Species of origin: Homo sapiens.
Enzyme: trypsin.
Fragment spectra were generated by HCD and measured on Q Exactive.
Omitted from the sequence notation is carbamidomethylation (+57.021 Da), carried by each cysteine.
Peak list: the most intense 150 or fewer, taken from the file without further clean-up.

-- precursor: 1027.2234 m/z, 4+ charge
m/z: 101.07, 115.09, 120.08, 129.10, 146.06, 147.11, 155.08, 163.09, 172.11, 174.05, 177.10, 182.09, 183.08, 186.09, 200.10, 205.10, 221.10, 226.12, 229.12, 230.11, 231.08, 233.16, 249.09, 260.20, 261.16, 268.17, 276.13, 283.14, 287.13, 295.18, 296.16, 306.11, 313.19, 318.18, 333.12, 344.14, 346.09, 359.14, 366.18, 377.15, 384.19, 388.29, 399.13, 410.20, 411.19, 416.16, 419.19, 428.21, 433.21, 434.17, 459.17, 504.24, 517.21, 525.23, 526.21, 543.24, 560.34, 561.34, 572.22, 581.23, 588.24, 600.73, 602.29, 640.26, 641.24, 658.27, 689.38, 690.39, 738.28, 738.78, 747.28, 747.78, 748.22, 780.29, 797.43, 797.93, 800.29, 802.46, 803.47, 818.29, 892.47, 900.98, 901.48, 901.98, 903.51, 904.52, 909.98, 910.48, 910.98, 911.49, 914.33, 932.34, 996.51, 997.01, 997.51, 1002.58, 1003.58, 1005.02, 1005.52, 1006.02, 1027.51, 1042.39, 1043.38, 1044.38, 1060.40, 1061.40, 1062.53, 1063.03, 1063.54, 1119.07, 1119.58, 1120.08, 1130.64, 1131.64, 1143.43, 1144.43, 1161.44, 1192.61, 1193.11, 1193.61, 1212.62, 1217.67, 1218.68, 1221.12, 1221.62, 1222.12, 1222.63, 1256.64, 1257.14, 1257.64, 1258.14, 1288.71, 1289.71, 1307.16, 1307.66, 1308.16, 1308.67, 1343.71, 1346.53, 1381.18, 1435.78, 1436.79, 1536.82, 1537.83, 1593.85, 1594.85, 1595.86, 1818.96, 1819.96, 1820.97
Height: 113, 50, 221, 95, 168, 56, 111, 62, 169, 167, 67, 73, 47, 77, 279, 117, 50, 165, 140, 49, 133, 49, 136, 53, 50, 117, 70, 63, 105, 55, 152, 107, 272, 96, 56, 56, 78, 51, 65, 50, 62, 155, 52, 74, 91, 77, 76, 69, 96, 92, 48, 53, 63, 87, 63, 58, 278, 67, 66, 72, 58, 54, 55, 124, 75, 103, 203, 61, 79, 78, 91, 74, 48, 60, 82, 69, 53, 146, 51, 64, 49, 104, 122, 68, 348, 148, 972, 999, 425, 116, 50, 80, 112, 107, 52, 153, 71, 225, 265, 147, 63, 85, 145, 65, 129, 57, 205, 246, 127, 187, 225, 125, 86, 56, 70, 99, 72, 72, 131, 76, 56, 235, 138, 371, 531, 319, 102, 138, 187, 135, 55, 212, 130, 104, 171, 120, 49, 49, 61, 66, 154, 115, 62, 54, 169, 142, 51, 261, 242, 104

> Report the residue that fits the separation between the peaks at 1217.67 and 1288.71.
The spacing comes out at 71.04. That corresponds to alanine (A), residue mass 71.04.

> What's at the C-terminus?
K = lysine.

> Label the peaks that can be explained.
101.07,a1+
120.08,Imm-F
129.10,y1-H2O+
147.11,y1+
172.11,a2+
177.10,int(GF-CO)
182.09,b2-H2O+
183.08,b2-NH3+
186.09,int(GQ)
200.10,b2+
205.10,int(GF)
221.10,int(M[+15.9949]T-CO)
226.12,int(PQ)
229.12,int(ID)
230.11,int(QT)
231.08,int(M[+15.9949]T-H2O)
233.16,int(FL-CO)
249.09,int(M[+15.9949]T)
260.20,y2+
261.16,int(FL)
276.13,int(AGF)
283.14,int(PQG)
287.13,int(QTG)
295.18,b3-H2O+
296.16,b3-NH3+
306.11,int(DW[+3.9949])
313.19,b3+
318.18,int(GFL)
333.12,int(GQM[+15.9949])
344.14,int(IDD)
346.09,int(DDD)
359.14,int(QM[+15.9949]T-H2O)
377.15,int(QM[+15.9949]T)
384.19,int(PQGT)
388.29,y3+
410.20,b4-H2O+
411.19,b4-NH3+
419.19,int(LDW[+3.9949])
428.21,b4+
433.21,int(GFLD)
434.17,int(TGQM[+15.9949])
459.17,int(IDDD)
525.23,b5-H2O+
526.21,b5-NH3+
543.24,b5+
560.34,y5+
561.34,y5+ iso1
602.29,int(PQGTFA)
640.26,b6-H2O+
641.24,b6-NH3+
658.27,b6+
689.38,y6+
690.39,y6+ iso1
797.43,y15++
797.93,y15++ iso1
800.29,b7-H2O+
802.46,y7+
803.47,y7+ iso1
818.29,b7+
900.98,y17-H2O++
901.48,y17-H2O++ iso1
901.98,y17-H2O++ iso2
903.51,y8+
904.52,y8+ iso1
909.98,y17++
910.48,y17++ iso1
910.98,y17++ iso2
911.49,y17++ iso3
914.33,b8-H2O+
932.34,b8+
996.51,y18-NH3++
997.01,y18-NH3++ iso1
997.51,y18-NH3++ iso2
1002.58,y9+
1003.58,y9+ iso1
1005.02,y18++
1005.52,y18++ iso1
1006.02,y18++ iso2
1042.39,b9-H2O+
1043.38,b9-NH3+
1044.38,b9-NH3+ iso1
1060.40,b9+
1061.40,b9+ iso1
1062.53,y19++
1063.03,y19++ iso1
1063.54,y19++ iso2
1119.07,y20++
1119.58,y20++ iso1
1120.08,y20++ iso2
1130.64,y10+
1131.64,y10+ iso1
1143.43,b10-H2O+
1144.43,b10-NH3+
1161.44,b10+
1192.61,y21++
1193.11,y21++ iso1
1193.61,y21++ iso2
1217.67,y11+
1218.68,y11+ iso1
1221.12,y22++
1221.62,y22++ iso1
1222.12,y22++ iso2
1222.63,y22++ iso3
1256.64,y23++
1257.14,y23++ iso1
1257.64,y23++ iso2
1258.14,y23++ iso3
1288.71,y12+
1289.71,y12+ iso1
1307.16,y24++
1307.66,y24++ iso1
1308.16,y24++ iso2
1308.67,y24++ iso3
1346.53,b12+
1435.78,y13+
1436.79,y13+ iso1
1536.82,y14+
1537.83,y14+ iso1
1593.85,y15+
1594.85,y15+ iso1
1595.86,y15+ iso2
1818.96,y17+
1819.96,y17+ iso1
1820.97,y17+ iso2

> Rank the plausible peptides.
{"QAIDDDCNQTGQM[+15.9949]TAGFLDW[+3.9949]PQGTFASQVTLEGDKLK": "probable"}

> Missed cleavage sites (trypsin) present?
1 altogether: after K35.